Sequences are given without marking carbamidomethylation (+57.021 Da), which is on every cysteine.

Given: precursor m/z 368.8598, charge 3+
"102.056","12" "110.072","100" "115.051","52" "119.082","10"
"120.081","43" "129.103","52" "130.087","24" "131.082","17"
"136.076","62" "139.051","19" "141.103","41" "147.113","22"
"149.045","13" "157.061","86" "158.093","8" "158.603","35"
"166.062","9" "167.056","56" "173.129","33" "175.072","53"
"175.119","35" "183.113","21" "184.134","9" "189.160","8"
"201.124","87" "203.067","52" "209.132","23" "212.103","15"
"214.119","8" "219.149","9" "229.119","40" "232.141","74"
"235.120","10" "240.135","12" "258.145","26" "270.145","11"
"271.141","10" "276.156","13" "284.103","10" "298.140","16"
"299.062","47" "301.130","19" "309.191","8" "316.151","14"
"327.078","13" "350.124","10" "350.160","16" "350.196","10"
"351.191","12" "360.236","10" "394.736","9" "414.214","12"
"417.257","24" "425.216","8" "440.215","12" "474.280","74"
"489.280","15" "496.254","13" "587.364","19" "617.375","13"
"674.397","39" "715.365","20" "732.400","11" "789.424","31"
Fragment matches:
y1 +R: 175.119
y2 +G: 232.141
y3 +K(gg): 474.280
y4 +L: 587.364
y5 +S: 674.397
y6 +D: 789.424
b2 +SD: 203.067
b3 +L: 316.151
y1-NH3: 158.093
b3-H2O: 298.140
a2: 175.072
Top hit: SDLDSLK(gg)GR
Confidence in the match: almost certain, 99%
Formula: C44H77N15O18 | Precursor error: +0.4 ppm | Cleavages seen: 7 of 8 | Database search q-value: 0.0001 | From protein: Triokinase/FMN cyclase (TKFC, Q3LXA3) | Organism: Homo sapiens | Precursor neutral mass: 1103.558 Da

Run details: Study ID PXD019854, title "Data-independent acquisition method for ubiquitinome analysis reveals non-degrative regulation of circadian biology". The sample was prepared from Homo sapiens. Sample details: strain: U2OS; material: cells; treatment: MG132 (proteasome inhibitor); dose: 10 µM; time: 4 h; medium: DMEM with 10% fetal bovine serum; extract: diGly (K-ε-GG) antibody enrichment; fraction: pool P2. Digested with trypsin. MS instrument: Q Exactive | fragmentation: HCD.